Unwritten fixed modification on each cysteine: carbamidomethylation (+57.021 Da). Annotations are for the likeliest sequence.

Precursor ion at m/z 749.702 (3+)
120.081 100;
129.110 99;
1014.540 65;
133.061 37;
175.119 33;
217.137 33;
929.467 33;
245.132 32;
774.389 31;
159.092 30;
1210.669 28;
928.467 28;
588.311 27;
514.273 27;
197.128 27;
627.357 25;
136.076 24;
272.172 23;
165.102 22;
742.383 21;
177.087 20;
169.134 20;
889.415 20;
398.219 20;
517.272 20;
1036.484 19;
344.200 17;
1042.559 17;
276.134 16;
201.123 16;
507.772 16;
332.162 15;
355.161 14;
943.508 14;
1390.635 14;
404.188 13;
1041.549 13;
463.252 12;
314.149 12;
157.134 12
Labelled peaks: imm F = 120.08 | imm W = 159.09 | y1 = 175.12 | a2 = 217.14 | b2 = 245.13 | b3 = 344.20 | int(QPE) = 355.16 | y3 = 404.19 | y4 = 517.27 | y5 = 588.31 | y6 = 774.39 | y7 = 889.42 | y8 = 1036.48 | y11 = 1390.64
Call: MLVLASNQPEQFDWAINDR
P(correct): 99%
Matched intensity: 38%
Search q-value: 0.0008

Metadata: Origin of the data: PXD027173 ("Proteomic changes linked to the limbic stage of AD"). The sample was prepared from Homo sapiens. Experimental condition: material: brain tissue, entorhinal cortex; clinical group: Alzheimer's disease (Braak stage III-IV); extract: NAS-d3 chemical acetylation, unenriched peptides (global proteome and acetylome). The peptides result from digestion with trypsin. Setup: Q Exactive HF, HCD.